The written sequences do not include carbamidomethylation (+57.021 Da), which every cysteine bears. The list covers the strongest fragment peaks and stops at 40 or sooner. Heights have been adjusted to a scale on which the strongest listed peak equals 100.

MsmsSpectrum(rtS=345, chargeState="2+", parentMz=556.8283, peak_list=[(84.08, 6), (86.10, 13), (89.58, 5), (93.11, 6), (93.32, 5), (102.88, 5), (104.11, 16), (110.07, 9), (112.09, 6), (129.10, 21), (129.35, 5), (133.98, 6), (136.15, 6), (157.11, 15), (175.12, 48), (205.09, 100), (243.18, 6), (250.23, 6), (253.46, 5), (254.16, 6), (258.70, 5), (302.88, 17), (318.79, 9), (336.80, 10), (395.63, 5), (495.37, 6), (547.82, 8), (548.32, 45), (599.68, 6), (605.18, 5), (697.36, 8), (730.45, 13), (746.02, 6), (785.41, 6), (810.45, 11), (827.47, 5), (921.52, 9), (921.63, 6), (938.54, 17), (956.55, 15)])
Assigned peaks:
  84.08 Imm-K-NH3
  86.10 Imm-L/I
  112.09 Imm-R-NH3
  157.11 y1-H2O
  175.12 y1
  254.16 b2
  547.82 prec-H2O^2
  548.32 prec-NH3^2
  697.36 b7
  730.45 y7
  810.45 b8
  921.52 b9-NH3
  938.54 b9
  956.55 y9
Interpretation: RPETAAALKR
Chance of being right: 99%
Chemical formula: C47H85N17O14
Calculated monoisotopic mass: 1111.6462 Da
Bond coverage: 6 of 9
Neutral mass: 1111.642 Da

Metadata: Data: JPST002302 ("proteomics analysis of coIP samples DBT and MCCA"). Species of origin: Mus musculus. Conditions of this sample: treatment: anti-DBT antibody pull-down. The protein sample was treated with trypsin for digestion. Instrument: Q Exactive, HCD.